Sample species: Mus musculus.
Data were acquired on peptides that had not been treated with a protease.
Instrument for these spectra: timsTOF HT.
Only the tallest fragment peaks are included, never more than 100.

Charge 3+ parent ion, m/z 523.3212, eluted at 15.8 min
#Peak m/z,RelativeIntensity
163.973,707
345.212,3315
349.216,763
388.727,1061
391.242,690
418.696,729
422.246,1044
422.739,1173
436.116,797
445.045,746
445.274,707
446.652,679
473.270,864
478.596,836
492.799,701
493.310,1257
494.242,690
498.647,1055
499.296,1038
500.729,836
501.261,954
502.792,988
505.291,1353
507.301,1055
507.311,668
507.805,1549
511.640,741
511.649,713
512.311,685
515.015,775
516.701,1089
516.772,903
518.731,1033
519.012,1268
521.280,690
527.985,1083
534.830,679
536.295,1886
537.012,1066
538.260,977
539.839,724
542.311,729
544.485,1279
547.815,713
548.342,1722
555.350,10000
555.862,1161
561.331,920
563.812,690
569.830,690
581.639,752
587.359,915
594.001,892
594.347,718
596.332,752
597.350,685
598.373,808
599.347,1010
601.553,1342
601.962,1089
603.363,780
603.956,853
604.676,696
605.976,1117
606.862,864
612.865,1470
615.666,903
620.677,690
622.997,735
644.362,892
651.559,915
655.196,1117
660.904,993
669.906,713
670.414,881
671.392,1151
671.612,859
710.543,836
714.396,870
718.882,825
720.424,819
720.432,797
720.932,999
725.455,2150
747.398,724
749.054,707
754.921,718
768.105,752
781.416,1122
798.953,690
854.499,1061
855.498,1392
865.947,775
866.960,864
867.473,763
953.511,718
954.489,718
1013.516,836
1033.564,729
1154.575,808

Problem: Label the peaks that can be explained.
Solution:
345.212  y3 +PTK
555.350  y5 +PL
725.455  y7 +GI
854.499  y8 +E
548.342  y10 2+ +IK
669.906  y12 2+ +KD
720.424  y13 2+ +T
473.270  b4
422.246  b7 2+ +IKE
507.301  b9 2+ +GI
660.904  b12 2+ +PLP
597.350  y11-NH3 2+
349.216  b6-NH3 2+
603.363  b11-H2O 2+
445.274  a4
670.414  y12 2+ isotope
720.932  y13 2+ isotope

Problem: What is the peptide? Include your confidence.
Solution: KTKDIKEGIPLPTK
Certainty: 0.99

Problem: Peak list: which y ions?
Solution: y3, y5, y7, y8, y10, y12 and y13.